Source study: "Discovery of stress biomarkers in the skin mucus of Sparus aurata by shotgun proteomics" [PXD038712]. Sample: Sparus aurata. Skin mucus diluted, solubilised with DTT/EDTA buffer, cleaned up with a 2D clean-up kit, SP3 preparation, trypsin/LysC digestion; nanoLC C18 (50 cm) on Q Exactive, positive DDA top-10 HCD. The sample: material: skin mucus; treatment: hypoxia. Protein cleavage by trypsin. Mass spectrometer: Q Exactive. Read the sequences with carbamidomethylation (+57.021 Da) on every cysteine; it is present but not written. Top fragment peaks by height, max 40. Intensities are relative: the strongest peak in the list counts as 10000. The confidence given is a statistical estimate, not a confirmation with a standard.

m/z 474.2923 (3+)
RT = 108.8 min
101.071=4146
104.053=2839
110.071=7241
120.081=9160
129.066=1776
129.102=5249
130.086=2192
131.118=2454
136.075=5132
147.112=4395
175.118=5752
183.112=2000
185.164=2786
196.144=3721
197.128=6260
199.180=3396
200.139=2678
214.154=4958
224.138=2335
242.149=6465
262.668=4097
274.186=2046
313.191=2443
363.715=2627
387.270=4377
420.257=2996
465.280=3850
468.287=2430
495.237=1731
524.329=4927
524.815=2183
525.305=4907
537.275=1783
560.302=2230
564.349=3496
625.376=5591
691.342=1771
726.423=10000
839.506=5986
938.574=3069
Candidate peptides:
1. QLLQVLTTHIVR - 0.99
PTMs: none
Chemical formula: C64H113N19O17
Calculated mass: 1419.8562 Da
Matched intensity: 61%
Precursor neutral mass: 1419.855 Da
Labelled peaks:
- y1, 175.118
- y2, 274.186
- y3, 387.270
- y4, 524.329
- y4²⁺, 262.668
- y5, 625.376
- y5²⁺, 313.191
- y6, 726.423
- y6²⁺, 363.715
- y7, 839.506
- y7²⁺, 420.257
- y8, 938.574
- b2, 242.149
- y9-H2O²⁺, 524.815
- y9-NH3²⁺, 525.305
- b2-H2O, 224.138
- b4-H2O, 465.280
- b5-H2O, 564.349
- a1, 101.071
- a2, 214.154
- p-H2O³⁺, 468.287
- imm H, 110.071